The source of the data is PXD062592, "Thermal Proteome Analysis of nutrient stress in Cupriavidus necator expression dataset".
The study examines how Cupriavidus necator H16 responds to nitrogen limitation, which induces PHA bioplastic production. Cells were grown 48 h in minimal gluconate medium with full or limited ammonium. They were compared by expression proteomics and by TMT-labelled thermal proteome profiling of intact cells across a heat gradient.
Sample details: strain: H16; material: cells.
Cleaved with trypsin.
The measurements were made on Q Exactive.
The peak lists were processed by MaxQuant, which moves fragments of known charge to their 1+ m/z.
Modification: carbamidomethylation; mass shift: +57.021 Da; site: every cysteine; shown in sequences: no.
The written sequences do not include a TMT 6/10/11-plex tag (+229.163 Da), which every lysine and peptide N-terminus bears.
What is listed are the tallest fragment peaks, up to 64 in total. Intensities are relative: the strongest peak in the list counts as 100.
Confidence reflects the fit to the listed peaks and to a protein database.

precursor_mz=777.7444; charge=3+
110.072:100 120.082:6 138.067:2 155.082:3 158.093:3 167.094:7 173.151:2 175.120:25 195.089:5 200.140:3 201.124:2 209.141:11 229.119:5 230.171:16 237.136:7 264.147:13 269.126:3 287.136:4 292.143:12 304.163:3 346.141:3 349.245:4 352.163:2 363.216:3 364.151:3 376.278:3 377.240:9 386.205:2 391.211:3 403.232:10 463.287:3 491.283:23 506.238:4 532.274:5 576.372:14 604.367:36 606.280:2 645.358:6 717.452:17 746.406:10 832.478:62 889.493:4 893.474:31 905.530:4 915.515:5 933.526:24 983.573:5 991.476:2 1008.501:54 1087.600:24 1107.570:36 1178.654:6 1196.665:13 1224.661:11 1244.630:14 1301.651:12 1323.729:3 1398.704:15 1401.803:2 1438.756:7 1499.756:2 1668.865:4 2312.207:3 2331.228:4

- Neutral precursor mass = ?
  2330.211 Da, found by subtracting 1.00728 from the m/z and multiplying the difference by 3.

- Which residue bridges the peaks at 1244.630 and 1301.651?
  Between the peaks lies a gap of 57.021, matching glycine (G), for which the residue mass is 57.021.

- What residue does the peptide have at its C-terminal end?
  It is arginine (R).

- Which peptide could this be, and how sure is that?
  FNIIDTPGHVDFTIEVER
Reliability: 99%

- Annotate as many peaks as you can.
  175.120 -> y(1) +R, 304.163 -> y(2) +E, 403.232 -> y(3) +V, 532.274 -> y(4) +E, 645.358 -> y(5) +I, 746.406 -> y(6) +T, 893.474 -> y(7) +F, 1008.501 -> y(8) +D, 1107.570 -> y(9) +V, 1244.630 -> y(10) +H, 1301.651 -> y(11) +G, 1398.704 -> y(12) +P, 1499.756 -> y(13) +T, 377.240 -> b(1) +F, 491.283 -> b(2) +N, 604.367 -> b(3) +I, 717.452 -> b(4) +I, 832.478 -> b(5) +D, 933.526 -> b(6) +T, 1087.600 -> b(8) +PG, 1224.661 -> b(9) +H, 1323.729 -> b(10) +V, 1438.756 -> b(11) +D, 158.093 -> y(1)-17, 287.136 -> y(2)-17, 386.205 -> y(3)-17, 991.476 -> y(8)-17, 915.515 -> b(6)-18, 1668.865 -> b(13)-18, 349.245 -> a(1), 463.287 -> a(2), 576.372 -> a(3), 905.530 -> a(6), 1196.665 -> a(9), 2331.228 -> precursor, 155.082 -> int(PG), 167.094 -> int(GH-28), 195.089 -> int(GH), 201.124 -> int(ID-28), 209.141 -> int(HV-28), 229.119 -> int(ID), 237.136 -> int(HV), 292.143 -> int(PGH), 346.141 -> int(DFT-18), 352.163 -> int(HVD), 364.151 -> int(DFT), 391.211 -> int(PGHV), 506.238 -> int(PGHVD), 110.072 -> imm. H, 120.082 -> imm. F, 230.171 -> cleaved tag

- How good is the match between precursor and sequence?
  Referenced to the computed m/z of 777.7443, the error is +0.2 ppm.

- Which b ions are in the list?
  b1, b2, b3, b4, b5, b6, b8, b9, b10 and b11.

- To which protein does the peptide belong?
  Elongation factor G (fusA, Q0K611), residues 84 to 101.

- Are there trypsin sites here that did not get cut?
  It has none.